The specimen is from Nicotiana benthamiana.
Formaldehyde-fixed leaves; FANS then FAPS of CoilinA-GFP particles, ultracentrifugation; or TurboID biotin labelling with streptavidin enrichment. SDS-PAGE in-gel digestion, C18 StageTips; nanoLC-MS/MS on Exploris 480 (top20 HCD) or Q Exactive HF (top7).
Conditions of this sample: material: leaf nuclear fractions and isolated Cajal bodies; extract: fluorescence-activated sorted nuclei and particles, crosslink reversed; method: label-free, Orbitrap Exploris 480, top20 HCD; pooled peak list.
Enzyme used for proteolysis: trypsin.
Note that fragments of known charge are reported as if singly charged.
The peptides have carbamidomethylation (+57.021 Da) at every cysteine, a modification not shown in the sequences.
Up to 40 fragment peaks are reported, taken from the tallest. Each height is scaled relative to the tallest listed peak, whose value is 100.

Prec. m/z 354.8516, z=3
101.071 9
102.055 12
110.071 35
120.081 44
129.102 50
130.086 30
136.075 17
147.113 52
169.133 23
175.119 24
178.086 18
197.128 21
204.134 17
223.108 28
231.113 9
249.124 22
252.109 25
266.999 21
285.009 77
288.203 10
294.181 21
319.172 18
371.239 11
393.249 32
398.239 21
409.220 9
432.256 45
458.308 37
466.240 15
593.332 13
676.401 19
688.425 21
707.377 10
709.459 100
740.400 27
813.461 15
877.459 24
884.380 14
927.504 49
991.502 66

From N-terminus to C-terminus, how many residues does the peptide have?
Number of residues: 10.

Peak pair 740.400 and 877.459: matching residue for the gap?
Delta = 137.059; match: histidine (H) (residue mass 137.059).

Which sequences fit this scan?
{"AGGHFVM[Oxidation]SIK": "confident"}

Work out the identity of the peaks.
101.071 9 a2
102.055 12 n/a
110.071 35 immonium H
120.081 44 immonium F
129.102 50 y1-H2O
130.086 30 y1-NH3
136.075 17 n/a
147.113 52 y1
169.133 23 n/a
175.119 24 n/a
178.086 18 n/a
197.128 21 n/a
204.134 17 n/a
223.108 28 n/a
231.113 9 n/a
249.124 22 n/a
252.109 25 internal GGH
266.999 21 n/a
285.009 77 n/a
288.203 10 n/a
294.181 21 n/a
319.172 18 n/a
371.239 11 n/a
393.249 32 n/a
398.239 21 n/a
409.220 9 n/a
432.256 45 n/a
458.308 37 n/a
466.240 15 n/a
593.332 13 y5
676.401 19 y6-CH4SO
688.425 21 n/a
707.377 10 n/a
709.459 100 n/a
740.400 27 y6
813.461 15 y7-CH4SO
877.459 24 y7
884.380 14 n/a
927.504 49 y9-CH4SO
991.502 66 y9

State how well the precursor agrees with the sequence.
+0.2 ppm, based on a calculated m/z of 354.8515.